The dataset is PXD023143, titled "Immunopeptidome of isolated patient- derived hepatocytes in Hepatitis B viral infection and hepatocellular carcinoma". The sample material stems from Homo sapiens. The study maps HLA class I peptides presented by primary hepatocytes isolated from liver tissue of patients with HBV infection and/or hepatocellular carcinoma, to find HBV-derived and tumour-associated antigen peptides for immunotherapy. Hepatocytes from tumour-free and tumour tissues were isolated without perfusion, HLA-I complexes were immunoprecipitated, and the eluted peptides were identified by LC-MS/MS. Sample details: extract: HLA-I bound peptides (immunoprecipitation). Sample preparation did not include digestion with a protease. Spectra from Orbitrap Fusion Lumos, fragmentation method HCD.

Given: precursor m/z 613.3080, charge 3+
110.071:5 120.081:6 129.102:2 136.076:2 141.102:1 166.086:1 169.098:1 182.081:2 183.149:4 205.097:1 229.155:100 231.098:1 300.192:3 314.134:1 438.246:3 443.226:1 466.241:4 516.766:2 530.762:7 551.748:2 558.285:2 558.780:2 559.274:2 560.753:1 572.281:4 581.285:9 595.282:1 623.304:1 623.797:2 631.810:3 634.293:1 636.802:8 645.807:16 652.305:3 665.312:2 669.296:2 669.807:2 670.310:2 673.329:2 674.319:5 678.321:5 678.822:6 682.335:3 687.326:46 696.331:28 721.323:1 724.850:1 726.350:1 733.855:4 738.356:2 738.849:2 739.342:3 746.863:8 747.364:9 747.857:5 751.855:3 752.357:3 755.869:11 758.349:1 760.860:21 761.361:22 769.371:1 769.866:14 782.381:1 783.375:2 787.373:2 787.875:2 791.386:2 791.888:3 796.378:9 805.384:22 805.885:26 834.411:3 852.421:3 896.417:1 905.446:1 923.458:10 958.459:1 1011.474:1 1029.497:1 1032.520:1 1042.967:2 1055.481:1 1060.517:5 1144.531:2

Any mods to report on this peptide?
No, nothing to report.

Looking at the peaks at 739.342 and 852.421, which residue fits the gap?
The distance between the peaks is 113.079, which fits the residue mass of leucine or isoleucine (L/I), 113.084.

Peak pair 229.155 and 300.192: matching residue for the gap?
For a gap of 71.037, the match is alanine (A), with residue mass 71.037.

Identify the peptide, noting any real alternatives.
TGLGHDASIAHTETFAPI (99%)

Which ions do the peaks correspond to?
110.071 H immonium
120.081 F immonium
141.102 internal-AP-CO
169.098 internal-AP
229.155 y2
231.098 internal-TE
300.192 y3
438.246 a5
466.241 b5
530.762 b11^2+
572.281 b12-H2O^2+
581.285 b12^2+
634.293 b7-H2O
636.802 b13-H2O^2+
645.807 b13^2+
652.305 b7
687.326 b14-H2O^2+
696.331 b14^2+
721.323 b8-H2O
739.342 b8
760.860 b15-H2O^2+
761.361 b15-H2O^2+ isotope
769.866 b15^2+
796.378 b16-H2O^2+
805.384 b16^2+
805.885 b16^2+ isotope
834.411 b9-H2O
852.421 b9
905.446 b10-H2O
923.458 b10
1032.520 a11
1060.517 b11

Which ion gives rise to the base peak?
m/z 229.155 is identified as y2, representing the last 2 residues (PI), charge 1+.

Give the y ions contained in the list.
y2 and y3.

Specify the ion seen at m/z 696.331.
At m/z 696.331: b14^2+, corresponding to the first 14 residues (TGLGHDASIAHTET), charge 2+.